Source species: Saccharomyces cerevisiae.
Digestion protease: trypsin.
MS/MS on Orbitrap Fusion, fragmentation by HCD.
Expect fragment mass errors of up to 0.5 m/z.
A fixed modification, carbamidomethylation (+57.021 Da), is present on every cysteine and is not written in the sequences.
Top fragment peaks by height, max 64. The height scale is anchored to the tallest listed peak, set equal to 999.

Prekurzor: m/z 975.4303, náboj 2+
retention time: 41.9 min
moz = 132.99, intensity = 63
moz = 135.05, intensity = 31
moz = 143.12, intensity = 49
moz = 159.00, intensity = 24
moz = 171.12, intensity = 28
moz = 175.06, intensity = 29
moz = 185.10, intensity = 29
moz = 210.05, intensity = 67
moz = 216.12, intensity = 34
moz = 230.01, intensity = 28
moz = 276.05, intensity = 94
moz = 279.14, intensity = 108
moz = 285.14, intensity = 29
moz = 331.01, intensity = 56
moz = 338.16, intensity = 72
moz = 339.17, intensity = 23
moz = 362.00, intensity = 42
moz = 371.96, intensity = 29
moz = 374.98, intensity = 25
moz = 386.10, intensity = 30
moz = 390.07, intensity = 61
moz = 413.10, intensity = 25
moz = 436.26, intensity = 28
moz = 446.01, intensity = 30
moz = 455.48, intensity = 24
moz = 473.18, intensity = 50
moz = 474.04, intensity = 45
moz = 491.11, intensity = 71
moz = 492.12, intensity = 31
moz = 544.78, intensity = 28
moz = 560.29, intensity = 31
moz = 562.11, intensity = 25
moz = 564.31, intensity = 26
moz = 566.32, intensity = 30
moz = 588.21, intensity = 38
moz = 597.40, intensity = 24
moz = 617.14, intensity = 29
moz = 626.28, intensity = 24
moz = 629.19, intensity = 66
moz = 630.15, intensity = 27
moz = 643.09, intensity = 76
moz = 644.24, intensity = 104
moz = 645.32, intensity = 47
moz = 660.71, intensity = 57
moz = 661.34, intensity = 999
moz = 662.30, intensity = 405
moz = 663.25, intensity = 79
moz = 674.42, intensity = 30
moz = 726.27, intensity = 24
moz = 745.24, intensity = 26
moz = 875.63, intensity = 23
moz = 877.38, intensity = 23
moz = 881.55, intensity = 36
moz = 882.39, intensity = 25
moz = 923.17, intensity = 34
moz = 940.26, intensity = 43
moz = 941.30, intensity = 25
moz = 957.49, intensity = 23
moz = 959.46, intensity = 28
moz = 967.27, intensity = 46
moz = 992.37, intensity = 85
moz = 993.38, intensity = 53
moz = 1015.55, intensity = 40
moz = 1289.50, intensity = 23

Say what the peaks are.
175.06 is y1 +R; 338.16 is y2 +Y; 564.31 is y4 +PE; 877.38 is y7 +TDP; 992.37 is y8 +D; 171.12 is b2 +AV; 331.01 is b3 +C; 446.01 is b4 +D; 560.29 is b5 +N; 143.12 is a2; 644.24 is b6-NH3 or y5-NH3; 661.34 is y5 or b6; 993.38 is y8 isotope

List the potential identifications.
AVCDNTPSIDTDPPEYR [99%]

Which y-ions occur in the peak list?
y1, y2, y4, y7 and y8.

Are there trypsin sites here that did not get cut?
Zero.

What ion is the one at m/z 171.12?
The peak at m/z 171.12 belongs to b2, i.e. the first 2 residues (AV), charge 1+.

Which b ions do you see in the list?
b2, b3, b4 and b5.